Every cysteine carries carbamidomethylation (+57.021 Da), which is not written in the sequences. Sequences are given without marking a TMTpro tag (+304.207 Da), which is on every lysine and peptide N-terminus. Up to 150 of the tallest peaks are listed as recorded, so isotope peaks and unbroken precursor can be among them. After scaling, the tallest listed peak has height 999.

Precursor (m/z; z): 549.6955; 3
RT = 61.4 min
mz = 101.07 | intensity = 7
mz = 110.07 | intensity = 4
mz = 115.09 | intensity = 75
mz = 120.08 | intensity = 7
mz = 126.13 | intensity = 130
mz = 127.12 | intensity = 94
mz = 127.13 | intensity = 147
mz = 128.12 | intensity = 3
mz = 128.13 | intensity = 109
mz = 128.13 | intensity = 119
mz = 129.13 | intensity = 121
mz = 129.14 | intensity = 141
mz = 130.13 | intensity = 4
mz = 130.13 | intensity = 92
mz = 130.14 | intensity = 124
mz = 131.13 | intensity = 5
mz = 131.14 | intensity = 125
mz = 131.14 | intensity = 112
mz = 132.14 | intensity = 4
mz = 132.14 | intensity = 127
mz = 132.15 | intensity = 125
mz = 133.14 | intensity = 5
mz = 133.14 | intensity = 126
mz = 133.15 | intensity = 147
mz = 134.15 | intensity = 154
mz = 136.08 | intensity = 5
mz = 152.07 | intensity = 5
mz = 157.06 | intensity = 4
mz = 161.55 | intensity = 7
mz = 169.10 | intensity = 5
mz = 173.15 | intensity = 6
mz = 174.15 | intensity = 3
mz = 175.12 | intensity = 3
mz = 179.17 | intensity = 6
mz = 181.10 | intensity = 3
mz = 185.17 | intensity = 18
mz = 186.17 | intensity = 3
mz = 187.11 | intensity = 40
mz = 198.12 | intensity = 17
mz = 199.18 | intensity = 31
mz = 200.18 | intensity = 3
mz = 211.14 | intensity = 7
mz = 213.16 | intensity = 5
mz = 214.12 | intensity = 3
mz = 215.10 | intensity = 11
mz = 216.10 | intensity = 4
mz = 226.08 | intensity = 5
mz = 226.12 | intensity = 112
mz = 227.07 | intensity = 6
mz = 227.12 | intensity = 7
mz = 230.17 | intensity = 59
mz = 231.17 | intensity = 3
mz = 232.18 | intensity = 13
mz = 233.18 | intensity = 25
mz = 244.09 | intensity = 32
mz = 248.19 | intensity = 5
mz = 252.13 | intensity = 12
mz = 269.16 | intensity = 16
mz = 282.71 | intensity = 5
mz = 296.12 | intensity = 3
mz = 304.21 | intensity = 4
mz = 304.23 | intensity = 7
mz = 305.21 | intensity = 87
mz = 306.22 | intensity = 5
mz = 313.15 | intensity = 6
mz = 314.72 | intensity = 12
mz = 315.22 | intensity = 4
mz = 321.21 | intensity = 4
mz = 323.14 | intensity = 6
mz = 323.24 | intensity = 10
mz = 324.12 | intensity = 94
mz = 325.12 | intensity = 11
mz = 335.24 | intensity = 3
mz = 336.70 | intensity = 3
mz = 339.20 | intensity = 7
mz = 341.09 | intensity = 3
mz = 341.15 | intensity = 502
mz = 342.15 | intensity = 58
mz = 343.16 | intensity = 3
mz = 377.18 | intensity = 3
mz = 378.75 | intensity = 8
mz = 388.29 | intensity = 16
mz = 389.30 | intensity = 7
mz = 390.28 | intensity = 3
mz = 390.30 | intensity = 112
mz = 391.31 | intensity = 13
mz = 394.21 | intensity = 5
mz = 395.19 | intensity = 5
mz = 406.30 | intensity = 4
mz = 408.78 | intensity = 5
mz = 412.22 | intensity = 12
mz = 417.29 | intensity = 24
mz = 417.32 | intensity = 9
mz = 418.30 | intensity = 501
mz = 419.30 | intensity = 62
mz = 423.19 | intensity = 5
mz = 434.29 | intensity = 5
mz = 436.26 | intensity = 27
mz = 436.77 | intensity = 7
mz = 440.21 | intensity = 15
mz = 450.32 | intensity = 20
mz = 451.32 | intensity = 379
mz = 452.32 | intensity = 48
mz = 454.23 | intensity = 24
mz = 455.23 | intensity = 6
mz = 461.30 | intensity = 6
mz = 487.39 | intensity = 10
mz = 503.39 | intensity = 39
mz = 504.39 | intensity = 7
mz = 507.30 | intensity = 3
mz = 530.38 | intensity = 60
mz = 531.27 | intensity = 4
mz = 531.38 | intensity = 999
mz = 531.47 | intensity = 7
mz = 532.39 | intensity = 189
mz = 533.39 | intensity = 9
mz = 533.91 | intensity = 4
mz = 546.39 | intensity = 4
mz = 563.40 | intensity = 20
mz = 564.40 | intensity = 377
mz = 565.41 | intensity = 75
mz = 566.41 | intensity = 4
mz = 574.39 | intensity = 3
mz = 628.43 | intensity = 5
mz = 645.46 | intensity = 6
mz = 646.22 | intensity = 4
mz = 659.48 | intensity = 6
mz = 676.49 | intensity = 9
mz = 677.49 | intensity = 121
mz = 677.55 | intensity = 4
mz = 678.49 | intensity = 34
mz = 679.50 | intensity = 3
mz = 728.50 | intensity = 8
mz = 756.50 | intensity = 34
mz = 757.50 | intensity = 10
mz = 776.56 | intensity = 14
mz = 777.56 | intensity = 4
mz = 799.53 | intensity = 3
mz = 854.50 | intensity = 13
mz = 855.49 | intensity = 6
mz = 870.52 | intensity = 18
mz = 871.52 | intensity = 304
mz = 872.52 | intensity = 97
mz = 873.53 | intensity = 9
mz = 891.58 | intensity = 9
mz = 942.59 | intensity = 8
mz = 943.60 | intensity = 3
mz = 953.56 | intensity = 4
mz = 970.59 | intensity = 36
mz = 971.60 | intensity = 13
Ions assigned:
* 451.32 = y1+
* 564.40 = y2+
* 282.71 = y2++
* 677.49 = y3+
* 776.56 = y4+
* 891.58 = y5+
* 418.30 = b1+
* 531.38 = b2+
* 628.43 = b3+
* 756.50 = b4+
* 871.52 = b5+
* 970.59 = b6+
* 434.29 = y1-NH3+
* 546.39 = y2-H2O+
* 659.48 = y3-H2O+
* 854.50 = b5-NH3+
* 953.56 = b6-NH3+
* 390.30 = a1+
* 503.39 = a2+
* 728.50 = a4+
* 942.59 = a6+
* 185.17 = internal-VI-CO
* 187.11 = internal-DV-CO
* 198.12 = internal-PQ-CO
* 211.14 = internal-LP
* 213.16 = internal-VI
* 215.10 = internal-DV
* 216.10 = internal-QD-CO
* 226.12 = internal-PQ
* 244.09 = internal-QD
* 339.20 = internal-LPQ
* 341.15 = internal-PQD
* 343.16 = internal-QDV
* 440.21 = internal-PQDV
* 454.23 = internal-LPQD
* 101.07 = immonium Q
* 305.21 = whole tag
* 126.13 = tag reporter
* 127.12 = tag reporter
* 127.13 = tag reporter
* 128.12 = tag reporter
* 128.13 = tag reporter
* 128.13 = tag reporter
* 129.13 = tag reporter
* 129.14 = tag reporter
* 130.13 = tag reporter
* 130.13 = tag reporter
* 130.14 = tag reporter
* 131.13 = tag reporter
* 131.14 = tag reporter
* 131.14 = tag reporter
* 132.14 = tag reporter
* 132.14 = tag reporter
* 132.15 = tag reporter
* 133.14 = tag reporter
* 133.14 = tag reporter
* 133.15 = tag reporter
* 134.15 = tag reporter
* 186.17 = internal-VI-CO 13C
* 227.12 = internal-PQ 13C
* 306.22 = whole tag 13C
* 342.15 = internal-PQD 13C
* 391.31 = a1+ 13C
* 419.30 = b1+ 13C
* 452.32 = y1+ 13C
* 455.23 = internal-LPQD 13C
* 504.39 = a2+ 13C
* 532.39 = b2+ 13C
* 533.39 = b2+ 13C2
* 565.41 = y2+ 13C
* 566.41 = y2+ 13C2
* 678.49 = y3+ 13C
* 679.50 = y3+ 13C2
* 757.50 = b4+ 13C
* 777.56 = y4+ 13C
* 855.49 = b5-NH3+ 13C
* 872.52 = b5+ 13C
* 873.53 = b5+ 13C2
* 943.60 = a6+ 13C
* 971.60 = b6+ 13C
Candidate peptides:
- ILPQDVILK | secure, 99%
Modifications: only the fixed ones; Protein match: Probable ATP-dependent RNA helicase DDX27 (DDX27, Q96GQ7); Position in protein: 559-567; Observed mass: 1646.065 Da; Stretches of unproven order: none

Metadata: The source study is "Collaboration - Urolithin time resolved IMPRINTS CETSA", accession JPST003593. This sample is of Homo sapiens origin. HEK293 cells treated, heat-challenged (IMPRINTS-CETSA), soluble proteins digested, TMT16-labelled, pooled and fractionated offline; fractions analysed by LC-MS/MS on a Q Exactive. Recorded for this sample: strain: HEK293; material: cells; fraction: 18. Enzyme used for proteolysis: trypsin. Mass spectrometer Q Exactive, fragmentation HCD.